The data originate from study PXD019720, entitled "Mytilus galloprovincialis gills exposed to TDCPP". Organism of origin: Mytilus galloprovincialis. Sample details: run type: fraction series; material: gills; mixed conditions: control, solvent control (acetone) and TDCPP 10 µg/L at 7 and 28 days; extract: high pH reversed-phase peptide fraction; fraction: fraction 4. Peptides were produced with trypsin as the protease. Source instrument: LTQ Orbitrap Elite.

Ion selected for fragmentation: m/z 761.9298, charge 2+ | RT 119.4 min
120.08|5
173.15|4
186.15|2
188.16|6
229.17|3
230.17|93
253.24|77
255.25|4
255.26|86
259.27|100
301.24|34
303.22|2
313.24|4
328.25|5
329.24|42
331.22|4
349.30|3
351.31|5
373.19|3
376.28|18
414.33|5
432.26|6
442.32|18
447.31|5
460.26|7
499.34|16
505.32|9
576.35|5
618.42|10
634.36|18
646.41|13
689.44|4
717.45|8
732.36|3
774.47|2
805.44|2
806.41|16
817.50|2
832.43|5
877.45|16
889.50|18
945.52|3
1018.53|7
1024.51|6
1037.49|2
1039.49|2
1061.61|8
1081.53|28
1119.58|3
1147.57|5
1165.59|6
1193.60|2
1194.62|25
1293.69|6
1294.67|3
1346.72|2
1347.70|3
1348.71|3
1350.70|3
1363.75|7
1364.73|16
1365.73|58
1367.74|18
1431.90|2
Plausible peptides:
1. [TMT6plex]-VIGFAGDEEK[TMT6plex] | secure, 99%
PTMs: a TMT 6/10/11-plex tag on the N-terminus and a TMT 6/10/11-plex tag on K10
Molecular formula: C63[13C]8H113N13[15N]2O21
Calculated monoisotopic mass: 1521.8445 Da
Mass error: +0.4 ppm
Intensity explained: 46%
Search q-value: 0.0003
Protein match: Prostaglandin reductase 1 (MGAL_10B049295, A0A8B6GK88)
Species: Mytilus galloprovincialis
Neutral mass: 1521.845 Da
Residues the ladder does not order: none
Fragment ions:
| m/z | ion |
|---|---|
| 376.28 | y1 |
| 505.32 | y2 |
| 634.36 | y3 |
| 806.41 | y5 |
| 877.45 | y6 |
| 1024.51 | y7 |
| 1081.53 | y8 |
| 1194.62 | y9 |
| 329.24 | b1 |
| 442.32 | b2 |
| 499.34 | b3 |
| 646.41 | b4 |
| 717.45 | b5 |
| 774.47 | b6 |
| 889.50 | b7 |
| 1018.53 | b8 |
| 1147.57 | b9 |
| 732.36 | y4-17 |
| 301.24 | a1 |
| 414.33 | a2 |
| 618.42 | a4 |
| 120.08 | Imm-F |
| 230.17 | tag ion |
Probable co-eluting peptide: [TMT6plex]-TEPFQLEAK[TMT6plex], 2+, precursor 760.94. Ions: y2 447.31, b2 460.26, y3 576.35, y4 689.44, y5 817.50, b5 832.43, b6 945.52, y7 1061.61